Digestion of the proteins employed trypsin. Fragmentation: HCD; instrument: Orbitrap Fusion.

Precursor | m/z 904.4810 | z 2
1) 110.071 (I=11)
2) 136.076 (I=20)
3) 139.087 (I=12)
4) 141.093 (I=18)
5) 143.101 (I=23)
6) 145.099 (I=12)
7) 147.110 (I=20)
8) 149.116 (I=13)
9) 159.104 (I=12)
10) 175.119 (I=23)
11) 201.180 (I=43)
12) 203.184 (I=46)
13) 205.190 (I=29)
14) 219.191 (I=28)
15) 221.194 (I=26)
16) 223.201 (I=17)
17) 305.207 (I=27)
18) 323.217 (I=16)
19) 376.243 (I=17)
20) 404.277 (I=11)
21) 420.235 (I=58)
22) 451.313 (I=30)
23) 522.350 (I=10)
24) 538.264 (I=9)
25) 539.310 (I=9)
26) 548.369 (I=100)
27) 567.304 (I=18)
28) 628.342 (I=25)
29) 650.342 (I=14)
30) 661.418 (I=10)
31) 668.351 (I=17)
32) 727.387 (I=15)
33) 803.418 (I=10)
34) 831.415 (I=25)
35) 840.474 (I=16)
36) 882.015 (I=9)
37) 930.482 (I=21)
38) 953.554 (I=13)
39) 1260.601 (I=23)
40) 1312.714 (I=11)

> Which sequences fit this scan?
[iTRAQ8plex]-DFTYVSQDPK[iTRAQ8plex]
Probability: 0.99

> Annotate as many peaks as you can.
451.31,y1 +K[iTRAQ8plex]
548.37,y2 +P
420.24,b1 +[iTRAQ8plex]-D
567.30,b2 +F
668.35,b3 +T
831.42,b4 +Y
930.48,b5 +V
1260.60,b8 +SQD
650.34,b3-H2O
539.31,a2
803.42,a4
136.08,Y immonium

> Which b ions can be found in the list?
b1, b2, b3, b4, b5 and b8.

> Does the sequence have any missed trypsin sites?
It has none.

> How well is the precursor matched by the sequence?
Calc. m/z 904.4879, error -7.7 ppm.